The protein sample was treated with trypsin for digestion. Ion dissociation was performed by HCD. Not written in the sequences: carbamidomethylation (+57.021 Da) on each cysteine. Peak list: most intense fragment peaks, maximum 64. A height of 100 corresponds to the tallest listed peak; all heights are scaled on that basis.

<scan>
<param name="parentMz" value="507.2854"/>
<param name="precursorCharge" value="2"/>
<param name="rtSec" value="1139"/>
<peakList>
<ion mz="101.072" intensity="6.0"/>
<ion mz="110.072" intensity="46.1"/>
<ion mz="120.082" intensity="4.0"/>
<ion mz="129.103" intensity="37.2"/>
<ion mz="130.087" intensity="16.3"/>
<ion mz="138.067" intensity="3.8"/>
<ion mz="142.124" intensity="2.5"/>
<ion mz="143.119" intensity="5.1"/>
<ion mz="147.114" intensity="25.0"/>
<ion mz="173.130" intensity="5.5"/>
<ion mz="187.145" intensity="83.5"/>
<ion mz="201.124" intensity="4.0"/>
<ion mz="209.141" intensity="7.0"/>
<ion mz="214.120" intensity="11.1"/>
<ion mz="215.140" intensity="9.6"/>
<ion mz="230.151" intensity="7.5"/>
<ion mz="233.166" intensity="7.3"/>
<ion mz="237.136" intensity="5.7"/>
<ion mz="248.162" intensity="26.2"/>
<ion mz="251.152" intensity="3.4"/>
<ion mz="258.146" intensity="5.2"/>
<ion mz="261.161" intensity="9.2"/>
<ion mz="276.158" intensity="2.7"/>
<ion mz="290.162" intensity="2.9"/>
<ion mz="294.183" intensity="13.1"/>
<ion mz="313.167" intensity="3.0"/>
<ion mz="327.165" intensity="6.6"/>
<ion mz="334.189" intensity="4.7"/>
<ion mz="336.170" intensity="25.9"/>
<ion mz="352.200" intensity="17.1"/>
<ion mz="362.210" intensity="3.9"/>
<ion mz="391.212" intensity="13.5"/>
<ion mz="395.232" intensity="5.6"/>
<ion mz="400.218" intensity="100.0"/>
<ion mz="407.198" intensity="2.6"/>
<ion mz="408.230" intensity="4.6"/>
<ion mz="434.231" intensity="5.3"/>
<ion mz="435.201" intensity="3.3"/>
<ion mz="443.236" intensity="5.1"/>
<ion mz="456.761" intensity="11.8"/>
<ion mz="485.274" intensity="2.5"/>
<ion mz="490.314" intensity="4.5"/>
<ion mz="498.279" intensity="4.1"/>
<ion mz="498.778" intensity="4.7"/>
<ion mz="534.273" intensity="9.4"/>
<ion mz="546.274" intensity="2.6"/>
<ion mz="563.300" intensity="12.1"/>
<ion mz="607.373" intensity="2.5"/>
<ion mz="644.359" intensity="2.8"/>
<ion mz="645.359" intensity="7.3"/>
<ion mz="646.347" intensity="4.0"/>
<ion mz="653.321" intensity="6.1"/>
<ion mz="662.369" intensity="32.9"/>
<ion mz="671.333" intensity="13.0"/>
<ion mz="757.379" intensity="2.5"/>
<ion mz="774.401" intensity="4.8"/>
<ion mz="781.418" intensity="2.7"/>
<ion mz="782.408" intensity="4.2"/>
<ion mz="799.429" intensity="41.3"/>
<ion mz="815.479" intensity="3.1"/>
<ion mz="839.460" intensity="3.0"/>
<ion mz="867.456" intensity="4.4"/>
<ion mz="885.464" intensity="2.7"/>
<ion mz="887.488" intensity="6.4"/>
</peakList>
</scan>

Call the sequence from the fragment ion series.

Precursor: m/z 507.2854; charge: 2+; neutral mass: 1012.556 Da.

From a start of water plus a proton (19.018), the y ions read from the C-terminal end:
y1 147.114: +128.096 = K
y2 276.158: +129.044 = E
y3 407.198: +131.040 = M
y4 563.300: +156.102 = R
y5 662.369: +99.069 = V
y6 799.429: +137.060 = H
From the final y ion to the whole peptide (MH+): 214.13 = a gap, perhaps L/I + T

In the b series, reading runs from the N-terminus and begins at a proton (1.007):
b2 215.140: +214.133 = a gap, perhaps L/I + T
b3 352.200: +137.060 = H
b5 607.373: +255.173 = a gap, perhaps R + V
b7 867.456: +260.083 = a gap, perhaps E + M
MH+ - H2O - last b ion: 128.10 = K

Partial sequence: {214.133}HVRMEK.

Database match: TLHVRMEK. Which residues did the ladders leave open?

Gap 214.133 -> TL (214.132)
Total: 1012.549 Da calculated, 1012.556 Da from the precursor.

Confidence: 0.99
Peak identities:
mz,ion
147.114,y1
276.158,y2
407.198,y3
563.300,y4
662.369,y5
799.429,y6
400.218,y6++
456.761,y7++
215.140,b2
352.200,b3
607.373,b5
867.456,b7
434.231,b7++
129.103,y1-H2O
130.087,y1-NH3
258.146,y2-H2O
546.274,y4-NH3
644.359,y5-H2O
781.418,y6-H2O
782.408,y6-NH3
391.212,y6-H2O++
334.189,b3-H2O
187.145,a2
839.460,a7
498.279,p-H2O++
209.141,int. HV-CO
237.136,int. HV
251.152,int. LH
110.072,imm. H
498.778,p-H2O++ M+1